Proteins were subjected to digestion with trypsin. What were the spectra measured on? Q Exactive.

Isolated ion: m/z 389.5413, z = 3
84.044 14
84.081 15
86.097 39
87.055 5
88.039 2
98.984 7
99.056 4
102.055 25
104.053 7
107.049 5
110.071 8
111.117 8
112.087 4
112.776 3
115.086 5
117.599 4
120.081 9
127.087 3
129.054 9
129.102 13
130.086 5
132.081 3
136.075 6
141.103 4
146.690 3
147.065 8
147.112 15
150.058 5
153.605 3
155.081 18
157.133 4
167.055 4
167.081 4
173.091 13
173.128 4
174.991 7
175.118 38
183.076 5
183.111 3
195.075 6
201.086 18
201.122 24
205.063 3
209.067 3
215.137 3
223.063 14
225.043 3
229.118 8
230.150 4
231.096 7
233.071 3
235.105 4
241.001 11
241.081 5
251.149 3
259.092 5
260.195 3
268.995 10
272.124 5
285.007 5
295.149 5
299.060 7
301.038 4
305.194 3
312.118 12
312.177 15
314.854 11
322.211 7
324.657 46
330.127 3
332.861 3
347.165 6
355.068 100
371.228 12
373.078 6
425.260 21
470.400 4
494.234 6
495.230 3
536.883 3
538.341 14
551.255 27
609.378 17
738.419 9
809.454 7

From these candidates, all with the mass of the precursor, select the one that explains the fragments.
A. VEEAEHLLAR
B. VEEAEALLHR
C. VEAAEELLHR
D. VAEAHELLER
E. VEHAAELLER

It is B, VEEAEALLHR. Matches (b and y ions) = 6 for A, 9 for B, 5 for C, 1 for D and 2 for E.

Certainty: secure
Fragment annotation:
* 84.044 = imm E-H2O
* 86.097 = imm L/I
* 102.055 = imm E
* 110.071 = imm H
* 112.087 = imm R-NH3
* 175.118 = y1
* 201.122 = a2
* 229.118 = b2
* 272.124 = AEA internal
* 295.149 = y2-NH3
* 305.194 = y5²⁺
* 312.118 = EEA-H2O internal
* 312.177 = y2
* 330.127 = EEA internal
* 425.260 = y3
* 538.341 = y4
* 609.378 = y5
* 738.419 = y6
* 809.454 = y7